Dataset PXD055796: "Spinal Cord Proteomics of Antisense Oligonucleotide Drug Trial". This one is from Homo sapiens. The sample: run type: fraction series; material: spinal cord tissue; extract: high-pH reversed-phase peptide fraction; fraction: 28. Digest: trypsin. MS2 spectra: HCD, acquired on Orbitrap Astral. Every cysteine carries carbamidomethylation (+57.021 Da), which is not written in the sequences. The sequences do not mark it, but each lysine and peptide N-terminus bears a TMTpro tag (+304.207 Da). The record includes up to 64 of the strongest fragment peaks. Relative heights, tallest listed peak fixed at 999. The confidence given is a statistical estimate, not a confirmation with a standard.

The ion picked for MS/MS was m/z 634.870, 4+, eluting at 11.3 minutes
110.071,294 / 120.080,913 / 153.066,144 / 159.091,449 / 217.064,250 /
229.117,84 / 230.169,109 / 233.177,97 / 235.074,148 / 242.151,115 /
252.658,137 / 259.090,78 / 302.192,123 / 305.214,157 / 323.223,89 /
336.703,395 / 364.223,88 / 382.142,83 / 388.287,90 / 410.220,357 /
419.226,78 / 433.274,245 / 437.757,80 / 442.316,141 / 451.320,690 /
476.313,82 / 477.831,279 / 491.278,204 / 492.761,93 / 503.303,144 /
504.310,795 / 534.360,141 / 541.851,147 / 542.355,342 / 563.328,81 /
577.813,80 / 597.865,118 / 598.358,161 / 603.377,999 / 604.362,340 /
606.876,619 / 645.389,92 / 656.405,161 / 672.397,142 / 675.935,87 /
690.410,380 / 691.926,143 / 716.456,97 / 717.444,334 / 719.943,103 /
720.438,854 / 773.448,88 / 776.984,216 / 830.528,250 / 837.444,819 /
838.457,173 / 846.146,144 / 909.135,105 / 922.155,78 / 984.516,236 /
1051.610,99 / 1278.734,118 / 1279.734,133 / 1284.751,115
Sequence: QAVSM(+15.99)FLGAVEEAKK
Reliability: almost certain, 99%
Could also be: none in contention
Modified residues: oxidation on M5
Elemental formula: C95[13C]21H193N21[15N]6O32S
Theoretical neutral mass: 2535.4552 Da
Protein: Alpha-aminoadipic semialdehyde dehydrogenase (ALDH7A1, P49419)
Protein positions: 376-390
Explained peaks: 603.377 is b3; 120.080 is Imm-F; 720.438 is y8++; 837.444 is b5; 504.310 is b2; 451.320 is y1; 606.876 is y5++; 690.410 is b4; 542.355 is y4++; 477.831 is y3++; 217.064 is internal SM(+15.99)-H2O; 433.274 is b1; 984.516 is b6; 776.984 is y9++; 656.405 is y6++; 598.358 is y5-NH3++; 305.214 is whole tag; 235.074 is internal SM(+15.99); 691.926 is y7++; 672.397 is b4-H2O; 442.316 is y2++; 597.865 is y5-H2O++; 242.151 is internal LGA; 773.448 is b5-CH4SO; 229.117 is internal VE; 382.142 is internal SM(+15.99)F; 476.313 is a2; 259.090 is internal EE